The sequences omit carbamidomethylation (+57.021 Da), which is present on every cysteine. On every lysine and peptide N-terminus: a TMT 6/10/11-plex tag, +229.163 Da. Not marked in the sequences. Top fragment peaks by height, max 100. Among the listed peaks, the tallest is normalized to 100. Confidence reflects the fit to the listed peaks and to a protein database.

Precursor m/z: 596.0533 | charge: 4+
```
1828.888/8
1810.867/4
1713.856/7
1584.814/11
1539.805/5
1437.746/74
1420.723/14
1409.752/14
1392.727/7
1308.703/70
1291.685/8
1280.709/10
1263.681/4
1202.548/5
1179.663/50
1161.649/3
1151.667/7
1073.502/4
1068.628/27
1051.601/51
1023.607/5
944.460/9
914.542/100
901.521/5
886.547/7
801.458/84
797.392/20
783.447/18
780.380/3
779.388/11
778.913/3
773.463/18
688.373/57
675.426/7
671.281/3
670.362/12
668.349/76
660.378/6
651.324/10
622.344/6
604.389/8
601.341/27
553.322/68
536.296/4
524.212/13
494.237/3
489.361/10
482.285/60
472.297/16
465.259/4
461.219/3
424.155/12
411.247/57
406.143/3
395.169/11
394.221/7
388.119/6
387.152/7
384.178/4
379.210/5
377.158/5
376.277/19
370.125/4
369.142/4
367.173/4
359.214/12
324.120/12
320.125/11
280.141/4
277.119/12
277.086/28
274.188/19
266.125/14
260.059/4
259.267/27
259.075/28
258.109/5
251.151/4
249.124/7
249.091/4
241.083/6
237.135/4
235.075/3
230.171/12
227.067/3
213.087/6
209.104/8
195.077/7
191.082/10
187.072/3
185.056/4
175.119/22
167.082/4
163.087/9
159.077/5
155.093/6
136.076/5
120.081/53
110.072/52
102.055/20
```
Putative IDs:
1. ELESLIHQEEFEN(+0.98)AAHVR - high, 99%
Theoretical neutral mass: 2380.1862 Da | Mass error: -0.9 ppm | Bond coverage: 17 of 17 | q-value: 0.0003 | Neutral mass: 2380.184 Da | Residues the ladder does not order: none
Explained peaks:
mz,ion
102.06,E immonium
110.07,H immonium
120.08,F immonium
159.08,internal N(+0.98)A-CO
175.12,y1
187.07,internal N(+0.98)A
209.10,internal AH
230.17,whole tag
237.14,internal HV
249.12,internal EF-CO
251.15,internal IH
258.11,internal QE
266.13,internal HQ
274.19,y2
277.12,internal EF
280.14,internal AAH
359.21,b1
369.14,internal QEE-H2O
377.16,internal HQE-H2O
379.21,internal IHQ
387.15,internal QEE
394.22,y3-NH3
395.17,internal HQE
411.25,y3
465.26,y4-NH3
472.30,b2
482.29,y4
524.21,internal HQEE
536.30,y5-NH3
553.32,y5
601.34,b3
651.32,y6-NH3
660.38,a4
668.35,y6
670.36,b4-H2O
688.37,b4
773.46,a5
779.39,y7-H2O
783.45,b5-H2O
797.39,y7
801.46,b5
886.55,a6
914.54,b6
944.46,y8
1023.61,a7
1051.60,b7
1073.50,y9
1151.67,a8
1161.65,b8-H2O
1179.66,b8
1202.55,y10
1280.71,a9
1291.69,b9-NH3
1308.70,b9
1409.75,a10
1420.72,b10-NH3
1437.75,b10
1584.81,b11
1713.86,b12
1810.87,b13-H2O
1828.89,b13

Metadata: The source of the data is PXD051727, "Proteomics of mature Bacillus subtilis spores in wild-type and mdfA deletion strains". Biological source: Bacillus subtilis PY79. Recorded for this sample: strain: PY79; material: mature spores; extract: high pH reversed-phase peptide fraction; fraction: 1. The protease used was trypsin. Which instrument? Orbitrap Fusion.